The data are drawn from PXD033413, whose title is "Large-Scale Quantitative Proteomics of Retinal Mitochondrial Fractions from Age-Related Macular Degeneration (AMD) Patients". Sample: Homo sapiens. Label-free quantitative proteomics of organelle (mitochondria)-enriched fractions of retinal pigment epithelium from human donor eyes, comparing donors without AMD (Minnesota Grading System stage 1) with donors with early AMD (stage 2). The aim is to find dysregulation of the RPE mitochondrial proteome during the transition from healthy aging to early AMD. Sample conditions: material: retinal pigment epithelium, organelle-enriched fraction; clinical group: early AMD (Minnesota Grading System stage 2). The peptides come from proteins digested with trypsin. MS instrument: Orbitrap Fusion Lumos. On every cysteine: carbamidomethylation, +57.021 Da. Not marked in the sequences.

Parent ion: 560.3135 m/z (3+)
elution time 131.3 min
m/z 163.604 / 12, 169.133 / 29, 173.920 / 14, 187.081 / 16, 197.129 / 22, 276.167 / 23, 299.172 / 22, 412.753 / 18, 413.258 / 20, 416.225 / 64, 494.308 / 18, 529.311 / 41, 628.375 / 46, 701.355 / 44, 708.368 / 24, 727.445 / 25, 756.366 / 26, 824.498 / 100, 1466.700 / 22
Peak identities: y4 (416.23), y5 +L (529.31), y6 +V (628.38), y7 +V (727.45), y8 +P (824.50), y8++ (412.75), b3 +NAL (299.17), b7 (756.37), internal-VP-CO (169.13), internal-VP (197.13)
Best hit: NALEAWAVPVVLGPSR - highly likely
Modifications: none; Formula: C77H123N21O21; Calculated monoisotopic mass: 1677.9202 Da